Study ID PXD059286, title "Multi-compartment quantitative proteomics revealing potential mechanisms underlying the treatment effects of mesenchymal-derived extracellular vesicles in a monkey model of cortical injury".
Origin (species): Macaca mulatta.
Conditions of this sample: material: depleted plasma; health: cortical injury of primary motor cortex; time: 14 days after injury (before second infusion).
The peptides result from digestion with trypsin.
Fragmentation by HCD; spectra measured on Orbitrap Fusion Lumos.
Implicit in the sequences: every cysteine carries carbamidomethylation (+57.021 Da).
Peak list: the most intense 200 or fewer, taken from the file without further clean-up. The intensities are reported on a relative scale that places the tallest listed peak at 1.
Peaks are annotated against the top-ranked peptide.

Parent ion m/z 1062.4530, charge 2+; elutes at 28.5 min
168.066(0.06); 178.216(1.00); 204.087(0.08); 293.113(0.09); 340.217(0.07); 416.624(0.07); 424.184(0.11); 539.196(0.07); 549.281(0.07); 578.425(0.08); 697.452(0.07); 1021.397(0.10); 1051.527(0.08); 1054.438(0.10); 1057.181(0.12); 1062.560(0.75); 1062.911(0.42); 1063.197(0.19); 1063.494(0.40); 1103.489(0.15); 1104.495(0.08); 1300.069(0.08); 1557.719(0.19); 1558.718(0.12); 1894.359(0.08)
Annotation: 549.281 is y4 | 1557.719 is y12 | 293.113 is b2 | 1021.397 is b8 | 1558.718 is y12 iso1
Assignment: YENCPKDNPMYYCNKK
Reliability: 0.90
Modifications: only the fixed ones | Chemical formula: C91H134N24O29S3 | Monoisotopic mass: 2122.8911 Da | Intensity explained: 12% | Neutral mass: 2122.891 Da | Order not fixed by the main ion series: Y1-E2, N3-C4, P5-N8, P9-Y12, C13-K16